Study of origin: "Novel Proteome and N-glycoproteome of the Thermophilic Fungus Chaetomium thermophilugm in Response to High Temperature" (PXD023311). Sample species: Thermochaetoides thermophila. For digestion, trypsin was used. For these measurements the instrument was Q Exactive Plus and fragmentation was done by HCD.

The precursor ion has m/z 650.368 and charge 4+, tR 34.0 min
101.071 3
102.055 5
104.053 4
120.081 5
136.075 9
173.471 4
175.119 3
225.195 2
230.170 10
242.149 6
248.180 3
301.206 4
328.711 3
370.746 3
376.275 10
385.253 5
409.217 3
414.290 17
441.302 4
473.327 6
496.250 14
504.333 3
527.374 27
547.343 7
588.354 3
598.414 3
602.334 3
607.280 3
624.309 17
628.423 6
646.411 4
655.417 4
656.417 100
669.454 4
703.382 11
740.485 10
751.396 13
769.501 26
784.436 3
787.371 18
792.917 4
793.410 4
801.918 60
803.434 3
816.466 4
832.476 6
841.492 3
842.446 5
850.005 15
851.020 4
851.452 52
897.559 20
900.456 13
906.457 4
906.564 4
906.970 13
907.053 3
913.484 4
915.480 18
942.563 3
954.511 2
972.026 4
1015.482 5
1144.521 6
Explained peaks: 175.119 -> y1, 409.217 -> y3, 496.250 -> y4, 624.309 -> y5, 787.371 -> y6, 900.456 -> y7, 1015.482 -> y8, 1144.521 -> y9, 751.396 -> y10++, 801.918 -> y11++, 851.452 -> y12++, 915.480 -> y13++, 972.026 -> y14++, 301.206 -> b1, 414.290 -> b2, 527.374 -> b3, 656.417 -> b4, 769.501 -> b5, 897.559 -> b6, 850.005 -> b11++, 607.280 -> y5-NH3, 792.917 -> y11-H2O++, 793.410 -> y11-NH3++, 842.446 -> y12-H2O++, 906.970 -> y13-NH3++, 841.492 -> b11-NH3++, 628.423 -> a4, 242.149 -> internal LQ, 588.354 -> internal TK[+229.1629]E, 602.334 -> internal K[+229.1629]ED, 703.382 -> internal TK[+229.1629]ED, 101.071 -> immonium Q, 102.055 -> immonium E, 120.081 -> immonium F, 136.075 -> immonium Y, 230.170 -> intact tag
Possible identities:
1) [+229.1629]-ALLELQVTK[+229.1629]EDLYQSFSR 99%
Modifications: a TMT 6/10/11-plex tag on the N-terminus and a TMT 6/10/11-plex tag on K9 | Source protein: Elongation factor 2 (CTHT_0033570, G0S5T7) | Position in protein: 165-182 | Taxon: Chaetomium thermophilum | Observed mass: 2597.443 Da | Stretches of unproven order: F16-S17